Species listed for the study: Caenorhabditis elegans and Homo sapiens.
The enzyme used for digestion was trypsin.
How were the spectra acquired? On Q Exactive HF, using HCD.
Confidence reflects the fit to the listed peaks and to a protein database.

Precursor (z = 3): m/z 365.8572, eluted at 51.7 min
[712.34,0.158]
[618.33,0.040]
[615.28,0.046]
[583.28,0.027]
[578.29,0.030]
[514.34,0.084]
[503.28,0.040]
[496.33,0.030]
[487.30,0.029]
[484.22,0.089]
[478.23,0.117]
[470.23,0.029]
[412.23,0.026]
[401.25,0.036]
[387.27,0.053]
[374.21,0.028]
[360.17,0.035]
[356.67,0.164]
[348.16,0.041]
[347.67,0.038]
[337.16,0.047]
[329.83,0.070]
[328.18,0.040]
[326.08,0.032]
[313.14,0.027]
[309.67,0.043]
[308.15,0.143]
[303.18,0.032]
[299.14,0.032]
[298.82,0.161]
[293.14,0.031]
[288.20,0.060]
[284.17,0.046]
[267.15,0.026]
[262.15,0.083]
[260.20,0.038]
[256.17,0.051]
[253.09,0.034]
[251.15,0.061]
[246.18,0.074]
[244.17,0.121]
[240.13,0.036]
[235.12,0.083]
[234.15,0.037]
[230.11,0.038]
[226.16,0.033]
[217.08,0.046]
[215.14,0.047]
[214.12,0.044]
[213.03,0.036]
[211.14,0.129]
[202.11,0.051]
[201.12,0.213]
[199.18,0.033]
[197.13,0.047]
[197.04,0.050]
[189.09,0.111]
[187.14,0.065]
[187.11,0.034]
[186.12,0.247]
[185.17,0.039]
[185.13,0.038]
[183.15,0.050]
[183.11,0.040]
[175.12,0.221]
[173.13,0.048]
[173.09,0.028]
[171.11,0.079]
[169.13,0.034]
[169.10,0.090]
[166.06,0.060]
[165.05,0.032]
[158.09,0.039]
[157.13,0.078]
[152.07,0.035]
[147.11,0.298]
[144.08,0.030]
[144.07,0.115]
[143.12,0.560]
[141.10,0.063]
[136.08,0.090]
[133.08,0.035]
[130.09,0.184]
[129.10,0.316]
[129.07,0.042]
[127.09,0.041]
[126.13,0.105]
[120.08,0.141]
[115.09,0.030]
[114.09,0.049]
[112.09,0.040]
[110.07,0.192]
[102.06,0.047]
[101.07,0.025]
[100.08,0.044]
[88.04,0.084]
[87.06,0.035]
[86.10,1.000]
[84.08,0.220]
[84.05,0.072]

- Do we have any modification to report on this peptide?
  No, there is none to report.

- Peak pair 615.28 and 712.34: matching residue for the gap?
  Observed 97.06, residue mass 97.05, matched to proline (P).

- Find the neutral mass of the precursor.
  Neutral mass = 3 × (m/z − 1.00728) = 1094.550 Da.

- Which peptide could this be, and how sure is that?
  GINVPHSESR (99%)

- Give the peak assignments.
    84.05 E-H2O immonium
  86.10 L/I immonium
  87.06 N immonium
  102.06 E immonium
  110.07 H immonium
  112.09 R-NH3 immonium
  143.12 a2
  158.09 y1-NH3
  171.11 b2
  175.12 y1
  262.15 y2
  267.15 b3-H2O
  299.14 y5-H2O++
  308.15 y5++
  347.67 y6-H2O++
  356.67 y6++
  478.23 y4
  615.28 y5
  712.34 y6

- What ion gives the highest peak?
  Assignment for m/z 86.10: L/I immonium, i.e. the immonium ion of leucine or isoleucine.